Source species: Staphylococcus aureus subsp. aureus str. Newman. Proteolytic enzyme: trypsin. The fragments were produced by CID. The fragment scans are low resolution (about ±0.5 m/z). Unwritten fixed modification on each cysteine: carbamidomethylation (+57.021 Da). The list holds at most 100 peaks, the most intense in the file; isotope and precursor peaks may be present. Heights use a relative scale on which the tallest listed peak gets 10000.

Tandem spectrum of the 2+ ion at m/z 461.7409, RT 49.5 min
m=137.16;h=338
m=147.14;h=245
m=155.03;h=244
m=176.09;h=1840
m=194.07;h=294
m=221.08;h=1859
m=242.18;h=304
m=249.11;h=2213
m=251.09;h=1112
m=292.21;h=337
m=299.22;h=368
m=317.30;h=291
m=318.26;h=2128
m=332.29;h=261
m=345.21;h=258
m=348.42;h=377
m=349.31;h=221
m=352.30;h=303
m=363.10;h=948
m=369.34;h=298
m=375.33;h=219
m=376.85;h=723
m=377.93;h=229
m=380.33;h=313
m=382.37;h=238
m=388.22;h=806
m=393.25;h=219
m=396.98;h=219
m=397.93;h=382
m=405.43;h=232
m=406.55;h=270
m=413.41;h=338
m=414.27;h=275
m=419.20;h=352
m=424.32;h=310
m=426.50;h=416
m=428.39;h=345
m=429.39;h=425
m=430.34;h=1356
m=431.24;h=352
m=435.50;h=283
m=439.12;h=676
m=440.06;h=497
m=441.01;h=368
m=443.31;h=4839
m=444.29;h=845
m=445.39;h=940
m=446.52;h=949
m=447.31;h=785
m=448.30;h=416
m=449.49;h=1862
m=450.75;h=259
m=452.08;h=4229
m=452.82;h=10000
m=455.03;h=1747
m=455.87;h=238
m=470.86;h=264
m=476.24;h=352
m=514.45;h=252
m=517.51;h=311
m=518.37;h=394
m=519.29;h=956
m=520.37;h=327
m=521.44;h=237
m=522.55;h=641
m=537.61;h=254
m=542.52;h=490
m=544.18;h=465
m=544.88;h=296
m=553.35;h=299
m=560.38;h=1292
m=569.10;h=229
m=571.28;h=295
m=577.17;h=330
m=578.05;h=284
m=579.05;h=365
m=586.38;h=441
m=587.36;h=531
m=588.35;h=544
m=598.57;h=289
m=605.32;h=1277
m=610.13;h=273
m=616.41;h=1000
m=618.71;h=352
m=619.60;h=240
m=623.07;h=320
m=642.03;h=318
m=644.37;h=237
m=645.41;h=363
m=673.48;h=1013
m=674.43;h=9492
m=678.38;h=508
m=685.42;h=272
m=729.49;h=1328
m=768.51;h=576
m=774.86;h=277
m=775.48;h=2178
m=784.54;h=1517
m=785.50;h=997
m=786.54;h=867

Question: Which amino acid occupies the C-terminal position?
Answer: Residue: lysine (K).

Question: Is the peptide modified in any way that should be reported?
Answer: Modified: yes (a heavy SILAC label on K7).

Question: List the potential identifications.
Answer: FTNLEYK(+8.01) 99%

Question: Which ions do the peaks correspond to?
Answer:
| m/z | ion |
|---|---|
| 452.82 | prec-H2O 2+ |
| 674.43 | y5 |
| 249.11 | b2 |
| 775.48 | y6 |
| 318.26 | y2 |
| 221.08 | a2 |
| 430.34 | y3-NH3 |
| 560.38 | y4 |
| 605.32 | b5 |
| 363.10 | b3 |
| 388.22 | y6 2+ |
| 447.31 | y3 |
| 768.51 | b6 |
| 588.35 | b5-NH3 |
| 587.36 | b5-H2O |
| 476.24 | b4 |
| 431.24 | y3-NH3 isotope |
| 137.16 | y1-H2O |
| 345.21 | b3-H2O |

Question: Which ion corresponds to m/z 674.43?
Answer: At m/z 674.43 the ion is y5, which denotes the last 5 residues (NLEYK), charge 1+.

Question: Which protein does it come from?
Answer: Activator of Hsp90 ATPase homologue 1/2-like C-terminal domain-containing protein (NWMN_2226, A0A0H3KIF7), residues 131 to 137.